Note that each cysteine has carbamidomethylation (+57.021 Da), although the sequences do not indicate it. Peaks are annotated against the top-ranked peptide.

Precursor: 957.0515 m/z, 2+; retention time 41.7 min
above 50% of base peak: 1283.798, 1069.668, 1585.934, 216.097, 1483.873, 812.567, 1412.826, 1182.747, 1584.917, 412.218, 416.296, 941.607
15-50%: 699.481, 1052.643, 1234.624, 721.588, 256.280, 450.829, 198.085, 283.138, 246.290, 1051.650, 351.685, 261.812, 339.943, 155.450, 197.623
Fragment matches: 416.30 is y3 +KIR, 699.48 is y6 +LAV, 812.57 is y7 +L, 941.61 is y8 +E, 1069.67 is y9 +Q, 1182.75 is y10 +L, 1283.80 is y11 +T, 1412.83 is y12 +E, 1483.87 is y13 +A, 1584.92 is y14 +T, 216.10 is b2 +NT, 1051.65 is y9-H2O, 1052.64 is y9-NH3, 198.09 is b2-H2O, 412.22 is b4-H2O, 1585.93 is y14+i
Best candidate: NTLTAETLQELLAVKIR
Conf.: 0.99
Theoretical neutral mass: 1912.0993 Da | Share of listed intensity explained: 72% | Bonds covered: 11 of 16 | Source protein: Amidophosphoribosyltransferase (Fjoh_1130, A5FKV7) | Neutral mass: 1912.088 Da | Residues whose order the peaks leave open: N1-T2, L12-V14, K15-R17

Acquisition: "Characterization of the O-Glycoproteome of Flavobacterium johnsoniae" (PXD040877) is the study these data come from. The specimen is from Flavobacterium johnsoniae UW101. Experimental condition: strain: UW101; material: soluble fraction; extract: SDS-PAGE gel bands, trypsin digest. Proteins were proteolysed with trypsin. The mass spectrometer used for acquisition was Orbitrap Fusion Lumos.